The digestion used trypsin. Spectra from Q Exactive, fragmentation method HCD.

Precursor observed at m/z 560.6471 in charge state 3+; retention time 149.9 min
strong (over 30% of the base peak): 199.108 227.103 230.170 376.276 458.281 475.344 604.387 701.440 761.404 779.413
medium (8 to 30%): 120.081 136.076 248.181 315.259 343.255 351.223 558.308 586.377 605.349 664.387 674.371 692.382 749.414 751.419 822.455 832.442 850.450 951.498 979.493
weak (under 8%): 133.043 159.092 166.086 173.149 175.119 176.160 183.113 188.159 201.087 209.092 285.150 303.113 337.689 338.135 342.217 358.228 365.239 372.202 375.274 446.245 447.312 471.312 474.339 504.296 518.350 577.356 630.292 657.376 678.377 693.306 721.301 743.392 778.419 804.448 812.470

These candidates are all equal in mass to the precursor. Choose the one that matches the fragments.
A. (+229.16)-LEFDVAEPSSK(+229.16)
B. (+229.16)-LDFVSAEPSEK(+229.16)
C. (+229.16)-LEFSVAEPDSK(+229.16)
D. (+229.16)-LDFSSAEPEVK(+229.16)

Option D.

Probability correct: 0.99
Matched peaks:
376.276,y1
475.344,y2
604.387,y3
701.440,y4
351.223,y4^2+
343.255,b1
458.281,b2
605.349,b3
692.382,b4
779.413,b5
850.450,b6
979.493,b7
586.377,y3-18
342.217,y4-18^2+
812.470,y5-18
674.371,b4-18
761.404,b5-18
832.442,b6-18
315.259,a1
577.356,a3
664.387,a4
751.419,a5
822.455,a6
951.498,a7
199.108,internal EP-28
201.087,internal AE
209.092,internal EP-18
227.103,internal EP
120.081,F immonium
230.170,cleaved tag